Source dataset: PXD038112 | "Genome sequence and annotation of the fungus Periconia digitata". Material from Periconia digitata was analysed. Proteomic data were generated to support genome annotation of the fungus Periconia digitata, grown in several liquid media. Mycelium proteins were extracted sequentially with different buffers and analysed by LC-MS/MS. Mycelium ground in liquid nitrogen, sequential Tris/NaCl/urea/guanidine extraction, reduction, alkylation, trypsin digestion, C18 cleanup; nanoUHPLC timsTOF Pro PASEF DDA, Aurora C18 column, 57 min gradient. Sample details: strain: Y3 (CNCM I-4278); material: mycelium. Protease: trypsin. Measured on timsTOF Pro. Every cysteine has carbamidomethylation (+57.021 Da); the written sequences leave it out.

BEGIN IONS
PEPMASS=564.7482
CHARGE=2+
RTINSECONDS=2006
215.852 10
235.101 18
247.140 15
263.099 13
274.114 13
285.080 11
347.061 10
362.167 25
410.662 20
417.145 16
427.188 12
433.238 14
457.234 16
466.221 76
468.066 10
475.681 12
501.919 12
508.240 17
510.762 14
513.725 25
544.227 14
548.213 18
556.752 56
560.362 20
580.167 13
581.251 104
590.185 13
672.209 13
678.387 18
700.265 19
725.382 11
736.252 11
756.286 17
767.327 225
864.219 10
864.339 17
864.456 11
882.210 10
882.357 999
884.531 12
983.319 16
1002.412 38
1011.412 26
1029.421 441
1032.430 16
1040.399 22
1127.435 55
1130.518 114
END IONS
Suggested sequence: VFDWDFGDK
Conf.: 99%
Modifications: none
Molecular formula: C54H69N11O16
Precursor mass error: -9.3 ppm
Share of listed intensity explained: 72%
Bond coverage: 5 of 8
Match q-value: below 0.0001
Taxon: Periconia digitata
Stretches of unproven order: F6-K9
What each peak is: {"247.140": "b2", "263.099": "FD internal", "362.167": "b3", "466.221": "y4", "581.251": "y5", "767.327": "y6", "864.339": "y7-H2O", "882.357": "y7", "1011.412": "y8-H2O", "1029.421": "y8"}